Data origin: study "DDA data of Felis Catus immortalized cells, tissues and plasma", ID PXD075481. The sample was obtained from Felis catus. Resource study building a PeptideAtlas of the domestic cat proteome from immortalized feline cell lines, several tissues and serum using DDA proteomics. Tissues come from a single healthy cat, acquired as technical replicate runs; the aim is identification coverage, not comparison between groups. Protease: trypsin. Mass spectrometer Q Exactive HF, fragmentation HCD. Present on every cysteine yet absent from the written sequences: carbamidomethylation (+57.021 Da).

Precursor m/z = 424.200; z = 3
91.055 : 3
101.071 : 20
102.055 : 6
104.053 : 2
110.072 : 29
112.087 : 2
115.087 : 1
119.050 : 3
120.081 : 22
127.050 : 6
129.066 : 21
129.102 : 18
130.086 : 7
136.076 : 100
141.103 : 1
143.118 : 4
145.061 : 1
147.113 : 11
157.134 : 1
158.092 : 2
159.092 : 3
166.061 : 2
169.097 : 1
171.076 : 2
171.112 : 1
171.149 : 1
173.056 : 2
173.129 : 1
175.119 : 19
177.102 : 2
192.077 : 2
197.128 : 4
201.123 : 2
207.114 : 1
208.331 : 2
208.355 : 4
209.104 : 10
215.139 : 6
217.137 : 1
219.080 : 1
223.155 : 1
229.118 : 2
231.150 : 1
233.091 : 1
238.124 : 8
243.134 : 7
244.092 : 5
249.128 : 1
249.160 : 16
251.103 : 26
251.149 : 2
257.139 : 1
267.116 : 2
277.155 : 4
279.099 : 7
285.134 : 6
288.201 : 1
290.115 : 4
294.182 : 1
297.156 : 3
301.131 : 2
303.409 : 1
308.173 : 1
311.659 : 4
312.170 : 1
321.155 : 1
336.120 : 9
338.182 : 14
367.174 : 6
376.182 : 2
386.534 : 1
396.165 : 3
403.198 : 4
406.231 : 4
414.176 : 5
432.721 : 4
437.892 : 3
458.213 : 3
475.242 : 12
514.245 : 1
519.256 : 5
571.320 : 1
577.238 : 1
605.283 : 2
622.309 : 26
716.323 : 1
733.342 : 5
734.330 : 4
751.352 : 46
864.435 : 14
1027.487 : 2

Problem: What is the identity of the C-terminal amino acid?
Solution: Arginine (R)

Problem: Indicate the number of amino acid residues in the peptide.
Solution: Residue count: 10.

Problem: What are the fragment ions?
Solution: {"175.12": "y1", "338.18": "y2", "475.24": "y3", "238.12": "y3++", "622.31": "y4", "311.66": "y4++", "751.35": "y5", "376.18": "y5++", "864.44": "y6", "432.72": "y6++", "1027.49": "y7", "129.07": "b2", "244.09": "b3", "158.09": "y1-NH3", "321.16": "y2-NH3", "458.21": "y3-NH3", "605.28": "y4-NH3", "733.34": "y5-H2O", "734.33": "y5-NH3", "367.17": "y5-H2O++", "101.07": "a2", "145.06": "internal-GD-CO", "173.06": "internal-GD", "215.14": "internal-IE-CO", "243.13": "internal-IE", "249.16": "internal-YI-CO", "251.10": "internal-DY-CO", "257.14": "internal-FH-CO", "277.16": "internal-YI", "279.10": "internal-DY", "285.13": "internal-FH", "301.13": "internal-HY", "336.12": "internal-GDY", "396.17": "internal-EFH-H2O", "414.18": "internal-EFH", "577.24": "internal-EFHY", "102.06": "immonium E", "110.07": "immonium H", "112.09": "immonium R-NH3", "120.08": "immonium F", "136.08": "immonium Y"}

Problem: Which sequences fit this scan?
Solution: AGDYIEFHYR (99%)